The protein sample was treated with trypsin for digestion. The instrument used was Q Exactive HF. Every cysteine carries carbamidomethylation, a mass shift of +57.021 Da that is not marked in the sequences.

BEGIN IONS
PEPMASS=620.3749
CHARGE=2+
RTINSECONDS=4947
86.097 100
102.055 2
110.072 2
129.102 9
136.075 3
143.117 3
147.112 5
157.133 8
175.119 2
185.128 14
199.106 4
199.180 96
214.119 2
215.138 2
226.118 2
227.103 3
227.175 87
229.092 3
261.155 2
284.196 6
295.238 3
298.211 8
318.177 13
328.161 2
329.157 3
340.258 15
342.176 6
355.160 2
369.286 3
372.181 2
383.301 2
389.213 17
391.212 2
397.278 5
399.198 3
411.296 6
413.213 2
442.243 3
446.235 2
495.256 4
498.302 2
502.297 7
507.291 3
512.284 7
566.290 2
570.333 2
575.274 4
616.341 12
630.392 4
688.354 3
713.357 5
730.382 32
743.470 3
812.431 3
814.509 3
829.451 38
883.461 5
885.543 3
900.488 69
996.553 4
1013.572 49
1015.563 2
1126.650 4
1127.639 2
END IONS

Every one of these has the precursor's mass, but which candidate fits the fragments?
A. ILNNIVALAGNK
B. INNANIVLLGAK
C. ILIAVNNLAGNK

Answer: C (ILIAVNNLAGNK). A count of matched b and y ions gives 9 for A, 4 for B and 15 for C.

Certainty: 99%
Peak assignments: imm. L/I 86.097, y1-18 129.102, y1 147.112, internal IA-28 157.133, internal IA 185.128, a2 199.180, internal VN 214.119, b2 227.175, internal NN 229.092, y2 261.155, internal IAV 284.196, internal LIA 298.211, y3 318.177, internal VNN 328.161, b3 340.258, internal NNL 342.176, a4 383.301, y4 389.213, internal LIAV 397.278, internal AVNN 399.198, b4 411.296, internal NNLA 413.213, y5 502.297, y10^2 507.291, y6 616.341, y7-17 713.357, y7 730.382, y8-17 812.431, y8 829.451, y9-17 883.461, y9 900.488, y10-17 996.553, y10 1013.572, y11 1126.650
Probable co-eluting peptide: RGDIKIEEDLIEEAAR, 3+, precursor 619.66. Ions: y1 175.119, b3 329.157, b4 442.243, y4 446.235, b5 570.333, y5 575.274